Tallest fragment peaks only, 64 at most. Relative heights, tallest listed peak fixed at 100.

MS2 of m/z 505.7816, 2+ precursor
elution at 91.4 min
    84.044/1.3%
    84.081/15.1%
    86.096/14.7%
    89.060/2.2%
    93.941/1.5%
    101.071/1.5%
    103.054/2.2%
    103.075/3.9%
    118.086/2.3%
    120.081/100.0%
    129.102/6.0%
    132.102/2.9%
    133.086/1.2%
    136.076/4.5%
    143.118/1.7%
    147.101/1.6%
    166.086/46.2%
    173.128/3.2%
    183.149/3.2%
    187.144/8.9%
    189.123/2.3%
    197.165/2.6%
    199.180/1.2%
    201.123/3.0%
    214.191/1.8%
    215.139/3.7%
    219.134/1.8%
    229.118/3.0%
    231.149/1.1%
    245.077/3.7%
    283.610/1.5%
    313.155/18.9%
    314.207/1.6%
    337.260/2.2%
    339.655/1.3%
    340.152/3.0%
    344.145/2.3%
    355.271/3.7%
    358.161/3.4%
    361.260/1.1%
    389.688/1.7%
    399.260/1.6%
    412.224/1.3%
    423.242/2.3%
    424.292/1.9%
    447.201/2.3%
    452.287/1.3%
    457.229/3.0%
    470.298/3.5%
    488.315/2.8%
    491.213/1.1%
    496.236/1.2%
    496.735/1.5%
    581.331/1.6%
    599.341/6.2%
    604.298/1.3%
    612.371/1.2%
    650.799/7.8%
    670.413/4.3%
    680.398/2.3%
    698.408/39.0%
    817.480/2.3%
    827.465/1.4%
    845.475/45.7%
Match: KLLDEVFF
Estimated confidence: near certain, 99%
Close rivals: -
Modifications: none
Elemental formula: C50H75N9O13
Precursor error: +0.2 ppm
Explained intensity: 79%
Cleavages seen: 5 of 7
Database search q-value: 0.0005
Order taken from the database: K1-L3
Assignments: 166.086 y1 +F; 313.155 y2 +F; 412.224 y3 +V; 355.271 b3 +KLL; 470.298 b4 +D; 599.341 b5 +E; 698.408 b6 +V; 845.475 b7 +F; 423.242 b7^2+; 337.260 b3-18; 452.287 b4-18; 581.331 b5-18; 680.398 b6-18; 827.465 b7-18; 214.191 a2; 670.413 a6; 817.480 a7; 201.123 int LD-28; 229.118 int LD; 245.077 int DE; 340.152 int LDE-18; 344.145 int DEV; 358.161 int LDE; 457.229 int LDEV; 491.213 int DEVF; 84.044 imm(E-18); 84.081 imm(K-17); 86.096 imm(L/I); 120.081 imm(F)

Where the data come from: Sample from Homo sapiens. Sample details: run type: fraction series; strain: SK-N-MC expressing HLA-A*02:01; material: cells; health: Ewing sarcoma; treatment: interferon gamma; dose: 100 IU/mL; time: 24 h; extract: HLA class I peptides (bb7.2 immunoprecipitation); fraction: 6. A protease was not used on the sample before the peptides were measured. The spectra come from Orbitrap Fusion, and fragmentation was by HCD.